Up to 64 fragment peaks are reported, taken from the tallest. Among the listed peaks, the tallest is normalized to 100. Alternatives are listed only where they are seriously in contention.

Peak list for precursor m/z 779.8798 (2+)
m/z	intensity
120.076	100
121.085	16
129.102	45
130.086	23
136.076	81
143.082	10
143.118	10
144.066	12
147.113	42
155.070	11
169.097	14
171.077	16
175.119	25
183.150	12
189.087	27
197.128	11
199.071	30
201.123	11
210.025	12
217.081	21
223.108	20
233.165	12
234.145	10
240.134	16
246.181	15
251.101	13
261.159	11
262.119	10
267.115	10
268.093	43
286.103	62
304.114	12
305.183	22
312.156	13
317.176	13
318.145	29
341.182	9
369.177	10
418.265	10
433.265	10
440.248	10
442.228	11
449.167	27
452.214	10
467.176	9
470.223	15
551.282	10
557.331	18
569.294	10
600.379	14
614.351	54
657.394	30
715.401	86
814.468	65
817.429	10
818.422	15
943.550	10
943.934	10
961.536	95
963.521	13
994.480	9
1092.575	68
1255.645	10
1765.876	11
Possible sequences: {"N(+0.98)TSYMFVTGPDVVK": "99%"}
Modifications: deamidation on N1; Formula: C70H107N15O23S; Theoretical neutral mass: 1557.7385 Da; Explained intensity: 57%; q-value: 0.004; Measured neutral mass: 1557.745 Da
Marked peaks:
  147.113 y1 +K
  246.181 y2 +V
  557.331 y5 +PDV
  614.351 y6 +G
  715.401 y7 +T
  814.468 y8 +V
  961.536 y9 +F
  1092.575 y10 +M
  1255.645 y11 +Y
  217.081 b2 +N(+0.98)T
  304.114 b3 +S
  467.176 b4 +Y
  129.102 y1-18
  130.086 y1-17
  199.071 b2-18
  286.103 b3-18
  449.167 b4-18
  189.087 a2
  201.123 internal VT
  223.108 internal SY-28
  251.101 internal SY
  312.156 internal PDV
  369.177 internal GPDV
  136.076 imm Y

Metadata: Peptides were generated by digestion with trypsin. Instrument for these spectra: Q Exactive.